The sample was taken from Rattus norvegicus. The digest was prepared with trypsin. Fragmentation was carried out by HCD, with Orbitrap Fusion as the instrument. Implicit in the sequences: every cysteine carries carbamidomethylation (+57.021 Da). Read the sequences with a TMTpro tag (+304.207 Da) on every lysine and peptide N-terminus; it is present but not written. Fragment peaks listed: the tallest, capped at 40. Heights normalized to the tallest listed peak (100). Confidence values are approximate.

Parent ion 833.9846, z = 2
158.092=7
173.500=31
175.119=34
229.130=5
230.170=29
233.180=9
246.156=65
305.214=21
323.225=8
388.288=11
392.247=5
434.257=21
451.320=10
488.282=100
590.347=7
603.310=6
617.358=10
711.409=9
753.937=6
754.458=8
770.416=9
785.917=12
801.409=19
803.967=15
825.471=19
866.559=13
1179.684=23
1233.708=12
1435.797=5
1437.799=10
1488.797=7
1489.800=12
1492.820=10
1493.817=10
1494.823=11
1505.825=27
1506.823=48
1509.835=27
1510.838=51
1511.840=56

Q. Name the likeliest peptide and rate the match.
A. EKPTDLEAR (confidence 99%)

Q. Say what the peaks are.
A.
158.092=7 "y1-NH3"
173.500=31 "?"
175.119=34 "y1"
229.130=5 "y2-NH3"
230.170=29 "?"
233.180=9 "?"
246.156=65 "y2"
305.214=21 "tag ion"
323.225=8 "?"
388.288=11 "?"
392.247=5 "?"
434.257=21 "b1"
451.320=10 "?"
488.282=100 "y4"
590.347=7 "b5 2+"
603.310=6 "y5"
617.358=10 "y8 2+"
711.409=9 "b7 2+"
753.937=6 "?"
754.458=8 "?"
770.416=9 "?"
785.917=12 "?"
801.409=19 "y7"
803.967=15 "?"
825.471=19 "parent-NH3 2+"
866.559=13 "b2"
1179.684=23 "b5"
1233.708=12 "y8"
1435.797=5 "?"
1437.799=10 "?"
1488.797=7 "?"
1489.800=12 "?"
1492.820=10 "?"
1493.817=10 "?"
1494.823=11 "?"
1505.825=27 "?"
1506.823=48 "?"
1509.835=27 "?"
1510.838=51 "?"
1511.840=56 "?"

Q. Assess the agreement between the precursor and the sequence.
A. The computed m/z is 833.9846; the error is therefore 0.0 ppm.

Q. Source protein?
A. Neurofibromin (Nf1, P97526), residues 479 to 487.

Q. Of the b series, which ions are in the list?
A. b1, b2, b5 and b7.